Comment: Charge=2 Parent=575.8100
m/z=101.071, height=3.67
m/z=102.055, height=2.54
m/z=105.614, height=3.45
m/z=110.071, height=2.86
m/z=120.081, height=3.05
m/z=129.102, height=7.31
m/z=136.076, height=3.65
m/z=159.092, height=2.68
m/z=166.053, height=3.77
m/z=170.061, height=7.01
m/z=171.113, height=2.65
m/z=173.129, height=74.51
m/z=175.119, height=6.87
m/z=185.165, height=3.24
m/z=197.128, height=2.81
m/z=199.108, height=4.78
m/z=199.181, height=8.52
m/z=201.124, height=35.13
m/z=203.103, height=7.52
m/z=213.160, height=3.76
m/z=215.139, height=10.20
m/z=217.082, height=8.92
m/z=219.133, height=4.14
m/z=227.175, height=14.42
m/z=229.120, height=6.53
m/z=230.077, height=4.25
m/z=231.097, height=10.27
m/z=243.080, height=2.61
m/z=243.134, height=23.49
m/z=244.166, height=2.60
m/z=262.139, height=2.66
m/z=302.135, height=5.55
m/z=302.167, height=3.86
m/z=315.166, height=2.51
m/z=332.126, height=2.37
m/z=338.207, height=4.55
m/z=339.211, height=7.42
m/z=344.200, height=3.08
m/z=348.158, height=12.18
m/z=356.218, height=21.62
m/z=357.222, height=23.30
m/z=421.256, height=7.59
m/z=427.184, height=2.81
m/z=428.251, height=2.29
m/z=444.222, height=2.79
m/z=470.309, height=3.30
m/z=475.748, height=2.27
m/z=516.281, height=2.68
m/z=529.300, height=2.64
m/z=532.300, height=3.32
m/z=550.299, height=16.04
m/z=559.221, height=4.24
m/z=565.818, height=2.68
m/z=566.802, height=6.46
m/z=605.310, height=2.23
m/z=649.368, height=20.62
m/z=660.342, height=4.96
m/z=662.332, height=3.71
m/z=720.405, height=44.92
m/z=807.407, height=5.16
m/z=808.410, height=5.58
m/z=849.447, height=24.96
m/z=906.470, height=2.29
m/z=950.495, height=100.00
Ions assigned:
mz,ion
102.055,immonium E
120.081,immonium F
171.113,internal AV
173.129,a2
175.119,y1
201.124,b2
203.103,internal TE-CO
229.120,internal VE
231.097,internal TE
302.135,internal TEA
302.167,b3
421.256,y3
475.748,y8²⁺
516.281,y9-H2O²⁺
550.299,y4
566.802,parent-H2O²⁺
649.368,y5
720.405,y6
849.447,y7
950.495,y8
Best match: TVTEAVEFVR, 99%
Formula: C51H83N13O17 | Precursor mass error: +2.1 ppm | Explained intensity: 60% | Measured neutral mass: 1149.605 Da | Order taken from the database: T1-V2, F8-V9

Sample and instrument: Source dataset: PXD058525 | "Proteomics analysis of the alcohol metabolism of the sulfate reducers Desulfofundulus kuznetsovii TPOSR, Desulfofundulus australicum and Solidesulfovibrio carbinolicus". Conditions of this sample: organism: Desulfofundulus kuznetsovii; strain: TPOSR; material: cells; genotype: wild type; treatment: electron donor: lactate (control); dose: 20 mM; time: mid-exponential phase; setting: 55 °C. Protease: trypsin. Run on Orbitrap Exploris 480, fragmented with HCD.